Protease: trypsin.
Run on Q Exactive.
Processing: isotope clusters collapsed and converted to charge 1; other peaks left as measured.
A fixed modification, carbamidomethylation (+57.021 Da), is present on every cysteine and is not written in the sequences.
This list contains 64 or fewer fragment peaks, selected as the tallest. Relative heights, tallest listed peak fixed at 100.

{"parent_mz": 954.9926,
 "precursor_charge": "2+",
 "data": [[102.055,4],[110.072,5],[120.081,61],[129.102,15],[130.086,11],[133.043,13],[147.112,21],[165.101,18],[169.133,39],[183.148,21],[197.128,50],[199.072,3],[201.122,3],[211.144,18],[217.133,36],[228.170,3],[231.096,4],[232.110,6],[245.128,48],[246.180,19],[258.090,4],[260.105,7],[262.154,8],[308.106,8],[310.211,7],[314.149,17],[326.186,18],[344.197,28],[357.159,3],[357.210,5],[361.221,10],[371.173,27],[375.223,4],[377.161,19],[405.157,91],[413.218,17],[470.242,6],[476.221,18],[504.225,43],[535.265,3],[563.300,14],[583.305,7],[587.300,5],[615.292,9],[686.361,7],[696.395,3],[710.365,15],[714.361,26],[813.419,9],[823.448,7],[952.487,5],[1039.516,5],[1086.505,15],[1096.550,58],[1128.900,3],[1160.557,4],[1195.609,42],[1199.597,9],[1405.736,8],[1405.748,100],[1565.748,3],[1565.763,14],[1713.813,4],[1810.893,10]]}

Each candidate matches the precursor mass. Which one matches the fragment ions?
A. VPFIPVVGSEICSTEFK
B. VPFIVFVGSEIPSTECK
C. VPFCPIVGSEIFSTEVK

Result: C, VPFCPIVGSEIFSTEVK. Ion types: b and y; matched: 4 for A, 4 for B and 18 for C.

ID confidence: 99%
Fragment assignments:
102.055  Imm-E
120.081  Imm-F
129.102  y1-H2O
130.086  y1-NH3
133.043  Imm-C(cam)
147.112  y1
169.133  a2
183.148  internal-PI-CO
197.128  b2
211.144  internal-PI
217.133  internal-PF-CO
228.170  y2-H2O
231.096  internal-TE
245.128  internal-PF
246.180  y2
258.090  internal-CP
308.106  internal-FC
310.211  internal-PIV
326.186  b3-H2O
344.197  b3
357.210  y3-H2O
371.173  internal-CPI
375.223  y3
405.157  internal-PFC
470.242  internal-CPIV
504.225  b4
563.300  y5
583.305  internal-PIVGSE
615.292  internal-PFCPI
686.361  a6
710.365  y6
714.361  b6
813.419  b7
823.448  y7
952.487  y8
1039.516  y9
1086.505  b10
1096.550  y10
1195.609  y11
1199.597  b11
1405.748  y13
1565.763  y14